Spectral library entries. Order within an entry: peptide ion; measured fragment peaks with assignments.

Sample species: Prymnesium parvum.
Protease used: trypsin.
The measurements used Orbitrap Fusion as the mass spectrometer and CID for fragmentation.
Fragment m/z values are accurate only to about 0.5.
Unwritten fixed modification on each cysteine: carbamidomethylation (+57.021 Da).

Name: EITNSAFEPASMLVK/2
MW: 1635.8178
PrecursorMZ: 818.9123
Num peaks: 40
363.29 8
440.28 11 b4-H2O
476.17 8
490.32 9 y4
527.24 10 b5-H2O
545.32 12 b5
580.30 15
598.20 10 b6-H2O
616.34 17 b6
622.26 10
648.85 28
688.38 8
697.80 8
705.34 29
705.80 10
738.49 9
744.96 9
745.46 92 y7
746.30 10 y7 M+1
791.89 11
800.44 16
800.99 28
801.44 8
807.02 8
809.55 18
809.98 23 precursor-H2O²⁺
810.43 14
874.54 70 y8
875.46 11
883.32 10
892.46 20 b8
1003.53 15 y9-H2O
1021.61 100 y9
1092.52 41 y10
1160.50 11
1179.65 15 y11
1245.46 9
1274.49 12
1489.74 12 y14-H2O
1490.64 28 b14
Probability correct: 0.99